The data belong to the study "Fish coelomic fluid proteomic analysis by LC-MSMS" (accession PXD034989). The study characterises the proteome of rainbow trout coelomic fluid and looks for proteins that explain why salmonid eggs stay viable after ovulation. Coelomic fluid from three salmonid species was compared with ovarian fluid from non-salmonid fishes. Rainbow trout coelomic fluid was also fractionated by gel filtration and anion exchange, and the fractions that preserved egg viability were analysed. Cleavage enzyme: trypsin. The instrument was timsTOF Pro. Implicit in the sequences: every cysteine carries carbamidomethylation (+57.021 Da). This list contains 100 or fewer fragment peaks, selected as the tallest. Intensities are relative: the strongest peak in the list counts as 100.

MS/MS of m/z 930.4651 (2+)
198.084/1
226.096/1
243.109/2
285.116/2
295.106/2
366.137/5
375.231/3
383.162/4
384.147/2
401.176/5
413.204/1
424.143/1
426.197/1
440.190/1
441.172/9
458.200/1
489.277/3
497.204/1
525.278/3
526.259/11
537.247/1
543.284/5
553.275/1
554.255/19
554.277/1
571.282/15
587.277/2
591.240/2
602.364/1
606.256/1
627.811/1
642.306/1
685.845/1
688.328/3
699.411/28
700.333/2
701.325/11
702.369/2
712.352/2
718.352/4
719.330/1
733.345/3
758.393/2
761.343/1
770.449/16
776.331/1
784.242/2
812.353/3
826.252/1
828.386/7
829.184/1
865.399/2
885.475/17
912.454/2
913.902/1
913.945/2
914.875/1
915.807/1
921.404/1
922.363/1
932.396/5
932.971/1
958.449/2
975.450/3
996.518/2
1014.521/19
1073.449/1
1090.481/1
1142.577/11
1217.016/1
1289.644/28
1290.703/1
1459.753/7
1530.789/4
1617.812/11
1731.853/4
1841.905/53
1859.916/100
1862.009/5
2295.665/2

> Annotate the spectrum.
y3 +SLR 375.231; y4 +N 489.277; y5 +I 602.364; y6 +P 699.411; y7 +A 770.449; y8 +D 885.475; y9 +E 1014.521; y10 +Q 1142.577; y11 +F 1289.644; y13 +GI 1459.753; y14 +A 1530.789; y15 +S 1617.812; y16 +N 1731.853; b2 +QN 243.109; b4 +SA 401.176; b5 +G 458.200; b6 +I 571.282; b7 +F 718.352; b9 +QE 975.450; b10 +D 1090.481; y9-H2O 996.518; b4-H2O 383.162; b4-NH3 384.147; b5-H2O 440.190; b5-NH3 441.172; b6-H2O 553.275; b6-NH3 554.255; b7-H2O 700.333; b7-NH3 701.325; b8-H2O 828.386; b10-NH3 1073.449; a6 543.284; prec 1859.916

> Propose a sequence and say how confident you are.
QNSAGIFQEDAPINSLR, probability 99%

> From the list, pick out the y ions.
y3, y4, y5, y6, y7, y8, y9, y10, y11, y13, y14, y15 and y16.

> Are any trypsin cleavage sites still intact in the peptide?
Count: 0.

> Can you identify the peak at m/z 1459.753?
The m/z 1459.753 peak is y13, meaning the last 13 residues (GIFQEDAPINSLR), charge 1+.